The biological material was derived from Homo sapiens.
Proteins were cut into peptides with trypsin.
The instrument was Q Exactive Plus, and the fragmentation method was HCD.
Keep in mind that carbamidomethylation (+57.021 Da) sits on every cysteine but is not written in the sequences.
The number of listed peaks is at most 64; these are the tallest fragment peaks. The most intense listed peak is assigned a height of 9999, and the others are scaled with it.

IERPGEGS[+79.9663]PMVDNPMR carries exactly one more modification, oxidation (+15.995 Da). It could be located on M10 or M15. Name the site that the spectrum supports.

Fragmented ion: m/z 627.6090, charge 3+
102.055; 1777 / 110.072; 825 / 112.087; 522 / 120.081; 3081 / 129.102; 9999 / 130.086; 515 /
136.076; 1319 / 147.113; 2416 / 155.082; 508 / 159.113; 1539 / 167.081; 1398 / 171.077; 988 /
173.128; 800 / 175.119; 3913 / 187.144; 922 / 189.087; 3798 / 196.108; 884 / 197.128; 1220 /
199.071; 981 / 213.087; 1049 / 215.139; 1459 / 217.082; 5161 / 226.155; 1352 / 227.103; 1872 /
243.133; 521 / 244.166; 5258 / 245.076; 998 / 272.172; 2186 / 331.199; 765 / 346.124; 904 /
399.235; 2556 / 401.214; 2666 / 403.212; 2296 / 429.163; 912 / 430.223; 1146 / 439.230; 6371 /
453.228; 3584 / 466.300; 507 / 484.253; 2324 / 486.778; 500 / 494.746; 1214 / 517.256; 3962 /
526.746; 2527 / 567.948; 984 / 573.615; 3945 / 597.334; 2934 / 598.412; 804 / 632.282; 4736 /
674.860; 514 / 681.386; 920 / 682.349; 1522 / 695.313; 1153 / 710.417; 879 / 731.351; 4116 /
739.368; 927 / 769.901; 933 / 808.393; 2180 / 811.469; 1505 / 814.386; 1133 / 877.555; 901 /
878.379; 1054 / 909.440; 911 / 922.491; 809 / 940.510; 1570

Result: site M10, IERPGEGS[+79.9663]PM[+15.9949]VDNPMR. y3 at 403.212, y4 at 517.256 and y5 at 632.282: consistent with M10, not with M15.

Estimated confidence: 0.99
Ion assignments: {"immonium E": 102.055, "immonium R-NH3": 112.087, "y1": 175.119, "a2": 215.139, "b2": 243.133, "b3": 399.235, "y3": 403.212, "b9-H3PO4^2": 453.228, "y4": 517.256, "b10-H3PO4^2": 526.746, "y5": 632.282, "b6": 682.349, "y6": 731.351, "b7": 739.368, "b8-H3PO4": 808.393, "y7-CH4SO": 814.386, "y7": 878.379}